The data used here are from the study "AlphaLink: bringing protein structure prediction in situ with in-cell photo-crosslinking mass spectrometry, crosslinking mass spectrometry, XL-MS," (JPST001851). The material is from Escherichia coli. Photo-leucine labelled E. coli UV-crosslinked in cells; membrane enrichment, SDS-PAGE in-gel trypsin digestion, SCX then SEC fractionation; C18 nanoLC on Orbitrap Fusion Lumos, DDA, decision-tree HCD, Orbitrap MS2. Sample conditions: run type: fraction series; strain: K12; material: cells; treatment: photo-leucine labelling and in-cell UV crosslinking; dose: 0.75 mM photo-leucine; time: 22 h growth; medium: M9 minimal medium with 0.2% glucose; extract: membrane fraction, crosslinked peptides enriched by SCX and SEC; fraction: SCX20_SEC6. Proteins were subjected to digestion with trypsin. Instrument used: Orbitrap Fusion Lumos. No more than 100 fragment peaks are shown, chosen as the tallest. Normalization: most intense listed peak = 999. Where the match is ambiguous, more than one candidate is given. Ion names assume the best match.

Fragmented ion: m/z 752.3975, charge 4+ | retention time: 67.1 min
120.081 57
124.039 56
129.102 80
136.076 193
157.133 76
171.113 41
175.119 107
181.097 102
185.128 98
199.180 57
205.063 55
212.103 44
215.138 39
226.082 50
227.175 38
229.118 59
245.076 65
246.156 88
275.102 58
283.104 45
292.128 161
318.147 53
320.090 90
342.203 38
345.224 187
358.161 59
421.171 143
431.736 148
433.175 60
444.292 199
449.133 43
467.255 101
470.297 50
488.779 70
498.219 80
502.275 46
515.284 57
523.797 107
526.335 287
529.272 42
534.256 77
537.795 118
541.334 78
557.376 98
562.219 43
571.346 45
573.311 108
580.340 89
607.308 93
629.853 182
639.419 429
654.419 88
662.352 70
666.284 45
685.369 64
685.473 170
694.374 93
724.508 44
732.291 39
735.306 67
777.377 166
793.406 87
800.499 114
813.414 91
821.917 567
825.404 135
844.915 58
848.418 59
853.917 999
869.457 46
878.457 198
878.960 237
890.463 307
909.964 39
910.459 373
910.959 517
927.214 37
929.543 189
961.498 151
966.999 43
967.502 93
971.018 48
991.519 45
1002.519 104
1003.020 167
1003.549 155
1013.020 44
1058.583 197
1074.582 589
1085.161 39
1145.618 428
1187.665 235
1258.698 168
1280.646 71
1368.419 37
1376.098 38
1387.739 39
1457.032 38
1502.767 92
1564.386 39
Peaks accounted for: 175.12: y1 +R | 246.16: y2 +A | 345.22: y3 +V | 444.29: y4 +V | 557.38: y5 +L | 685.47: y6 +K | 800.50: y7 +D | 929.54: y8 +E | 1058.58: y9 +E | 1145.62: y10 +S | 573.31: y10++ | 1258.70: y11 +L | 629.85: y11++ | 1387.74: y12 +E | 694.37: y12++ | 1502.77: y13 +D | 825.40: y14++ +M[Oxidation] | 853.92: y15++ +G | 910.46: y16++ +L | 607.31: y16+++ | 967.00: y17++ +I | 1002.52: y18++ +A | 292.13: b2 +YQ | 421.17: b3 +E | 534.26: b4 +L | 662.35: b5 +K | 777.38: b6 +D | 890.46: b7 +I | 1003.55: b8 +I | 502.28: b8++ | 1074.58: b9 +A | 537.80: b9++ | 1187.67: b10 +I | 685.37: y12-H2O++ | 793.41: y14-CH4SO++ | 821.92: y15-CH4SO++ | 844.92: y15-H2O++ | 878.46: y16-CH4SO++ | 275.10: b2-NH3 | 157.13: internal IA-CO | 171.11: internal LG | 185.13: internal IA | 199.18: internal II-CO | 205.06: internal GM[Oxidation] | 227.18: internal II | 229.12: internal DI | 245.08: internal DE | 318.15: internal LGM[Oxidation] | 320.09: internal GM[Oxidation]D | 342.20: internal DII | 358.16: internal DEL | 433.18: internal LGM[Oxidation]D | 449.13: internal GM[Oxidation]DE | 470.30: internal LKDI | 136.08: immonium Y | 878.96: y16-CH4SO++ 13C | 910.96: y16++ 13C | 967.50: y17++ 13C | 1003.02: y18++ 13C
Peptide call: YQELKDIIAILGM[Oxidation]DELSEEDKLVVAR [0.99]
Modifications: oxidation on M13 | Mass error: -0.7 ppm | Intensity explained: 75% | Cleavages seen: 24 of 25 | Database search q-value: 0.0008 | Organism: Escherichia coli | Precursor neutral mass: 3005.561 Da | Residues the ladder does not order: Y1-Q2